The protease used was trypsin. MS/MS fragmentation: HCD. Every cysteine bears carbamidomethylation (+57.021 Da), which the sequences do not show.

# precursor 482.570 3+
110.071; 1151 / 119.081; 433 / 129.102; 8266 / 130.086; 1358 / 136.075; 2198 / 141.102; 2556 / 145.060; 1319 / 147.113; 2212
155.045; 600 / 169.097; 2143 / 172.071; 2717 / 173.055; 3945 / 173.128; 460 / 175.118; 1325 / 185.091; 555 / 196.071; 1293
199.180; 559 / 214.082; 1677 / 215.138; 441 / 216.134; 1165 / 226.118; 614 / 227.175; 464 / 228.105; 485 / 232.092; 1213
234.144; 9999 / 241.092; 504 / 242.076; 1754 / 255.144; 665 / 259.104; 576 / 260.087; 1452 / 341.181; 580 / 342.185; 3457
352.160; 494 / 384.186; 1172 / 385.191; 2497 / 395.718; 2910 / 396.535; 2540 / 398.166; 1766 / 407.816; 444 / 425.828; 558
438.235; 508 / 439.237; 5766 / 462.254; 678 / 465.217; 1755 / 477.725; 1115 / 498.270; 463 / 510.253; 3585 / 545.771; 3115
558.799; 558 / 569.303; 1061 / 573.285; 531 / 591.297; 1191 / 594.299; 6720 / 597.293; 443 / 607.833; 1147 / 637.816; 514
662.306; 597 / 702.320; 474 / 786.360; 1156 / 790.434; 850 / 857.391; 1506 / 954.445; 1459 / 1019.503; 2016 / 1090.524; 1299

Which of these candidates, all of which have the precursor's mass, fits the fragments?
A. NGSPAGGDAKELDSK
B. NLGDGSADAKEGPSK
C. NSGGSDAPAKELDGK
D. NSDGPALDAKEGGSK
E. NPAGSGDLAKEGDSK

Answer: A, NGSPAGGDAKELDSK. How many b and y ions does each candidate match? 13 for A, 3 for B, 3 for C, 2 for D and 4 for E.

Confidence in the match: good, 90%
Fragment assignments:
y2	234.144
y1-H2O	129.102
y12++	594.299
int GD	173.055
y10++	510.253
y11++	545.771
y7++	395.718
b2	172.071
int PA-CO	141.102
y12+++	396.535
y1	147.113
int PA	169.097
y10	1019.503
int PAGGD	398.166
b3-NH3	242.076
y1-NH3	130.086
int GS	145.060
y5	591.297
y2-H2O	216.134
y7	790.434
y4	462.254
int PAG	226.118
b2-NH3	155.045
b3	259.104
int SP	185.091
y5-H2O	573.285
y13++	637.816
b3-H2O	241.092